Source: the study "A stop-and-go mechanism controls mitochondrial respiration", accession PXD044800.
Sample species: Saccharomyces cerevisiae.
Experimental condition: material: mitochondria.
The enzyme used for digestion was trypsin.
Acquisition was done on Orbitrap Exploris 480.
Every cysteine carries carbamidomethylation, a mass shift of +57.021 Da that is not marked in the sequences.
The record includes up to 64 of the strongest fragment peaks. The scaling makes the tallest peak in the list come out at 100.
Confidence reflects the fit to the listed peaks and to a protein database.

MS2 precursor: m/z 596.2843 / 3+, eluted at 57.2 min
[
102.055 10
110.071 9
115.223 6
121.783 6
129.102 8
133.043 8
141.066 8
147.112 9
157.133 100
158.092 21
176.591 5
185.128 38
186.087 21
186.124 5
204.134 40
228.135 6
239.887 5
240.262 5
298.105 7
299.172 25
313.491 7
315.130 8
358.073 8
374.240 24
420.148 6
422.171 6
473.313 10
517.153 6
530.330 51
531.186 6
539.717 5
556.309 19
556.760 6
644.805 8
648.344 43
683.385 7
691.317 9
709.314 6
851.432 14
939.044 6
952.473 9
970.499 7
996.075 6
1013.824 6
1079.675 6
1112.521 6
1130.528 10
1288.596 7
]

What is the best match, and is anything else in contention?
ALNAEGTCTGEH(ox)GVGIGK
Match confidence: 0.90

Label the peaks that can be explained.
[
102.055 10 imm(E)
110.071 9 imm(H)
115.223 6 n/a
121.783 6 n/a
129.102 8 y1-H2O
133.043 8 imm(C(cam))
141.066 8 n/a
147.112 9 y1
157.133 100 a2
158.092 21 int NA-CO
176.591 5 n/a
185.128 38 b2
186.087 21 int NA
186.124 5 y2-H2O
204.134 40 y2
228.135 6 int LN
239.887 5 n/a
240.262 5 n/a
298.105 7 n/a
299.172 25 b3
313.491 7 n/a
315.130 8 int NAE
358.073 8 n/a
374.240 24 y4
420.148 6 n/a
422.171 6 n/a
473.313 10 y5
517.153 6 n/a
530.330 51 y6
531.186 6 n/a
539.717 5 n/a
556.309 19 n/a
556.760 6 y11-H2O++
644.805 8 y13++
648.344 43 n/a
683.385 7 y7
691.317 9 n/a
709.314 6 y14++
851.432 14 y9-H2O
939.044 6 n/a
952.473 9 y10-H2O
970.499 7 y10
996.075 6 n/a
1013.824 6 n/a
1079.675 6 n/a
1112.521 6 y11-H2O
1130.528 10 y11
1288.596 7 y13
]